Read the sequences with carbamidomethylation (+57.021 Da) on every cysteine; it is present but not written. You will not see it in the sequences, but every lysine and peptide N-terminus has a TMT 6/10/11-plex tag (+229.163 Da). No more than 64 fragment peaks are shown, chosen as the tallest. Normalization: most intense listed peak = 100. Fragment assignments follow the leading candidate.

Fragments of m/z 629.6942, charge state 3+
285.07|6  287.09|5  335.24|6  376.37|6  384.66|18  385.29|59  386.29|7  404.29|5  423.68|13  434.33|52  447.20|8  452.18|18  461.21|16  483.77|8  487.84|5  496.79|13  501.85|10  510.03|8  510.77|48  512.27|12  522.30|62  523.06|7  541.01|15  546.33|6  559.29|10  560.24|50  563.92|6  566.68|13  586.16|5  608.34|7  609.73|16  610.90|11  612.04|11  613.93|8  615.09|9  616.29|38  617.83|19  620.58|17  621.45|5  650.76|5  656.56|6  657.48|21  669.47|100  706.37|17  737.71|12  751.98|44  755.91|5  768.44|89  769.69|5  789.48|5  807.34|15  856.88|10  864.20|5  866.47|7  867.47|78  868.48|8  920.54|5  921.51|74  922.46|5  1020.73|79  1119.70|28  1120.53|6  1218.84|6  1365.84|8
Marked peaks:
mz,ion
385.29,y3 +PLR
522.30,y4 +H
669.47,y5 +F
335.24,y5²⁺
768.44,y6 +V
384.66,y6²⁺
867.47,y7 +V
434.33,y7²⁺
483.77,y8²⁺ +V
512.27,y9²⁺ +G
541.01,y10²⁺ +G
559.29,b3 +LSE
706.37,b4 +F
807.34,b5 +T
921.51,b7 +GG
461.21,b7²⁺
510.77,b8²⁺ +V
1119.70,b9 +V
560.24,b9²⁺
1218.84,b10 +V
609.73,b10²⁺
1365.84,b11 +F
751.98,b12²⁺ +H
856.88,b14²⁺ +PL
789.48,b5-H2O
452.18,b7-H2O²⁺
501.85,b8-H2O²⁺
386.29,y3 13C
868.48,y7 13C
922.46,b7 13C
1120.53,b9 13C
What it could be:
  LSEFTGGVVVFHPLR - 0.99
Theoretical neutral mass: 1886.0617 Da; Error: -0.5 ppm; Intensity explained: 70%; Bonds covered: 11 of 14; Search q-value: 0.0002; Source protein: Linear gramicidin synthase subunit C (PAPYR_2616, A0ABQ8UQN4); Protein positions: 5865-5879; Species: Paratrimastix pyriformis; Neutral mass: 1886.061 Da; Stretches of unproven order: L1-E3, P13-L14

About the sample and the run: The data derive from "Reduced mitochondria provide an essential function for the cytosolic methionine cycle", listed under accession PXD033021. The sample comes from Paratrimastix pyriformis. The sample: material: cells; tmt channels: differential centrifugation subcellular fractions (LOPIT). The digest was prepared with trypsin. Instrument: Orbitrap Fusion (fragmentation by CID). Expect fragment mass errors of up to 0.5 m/z.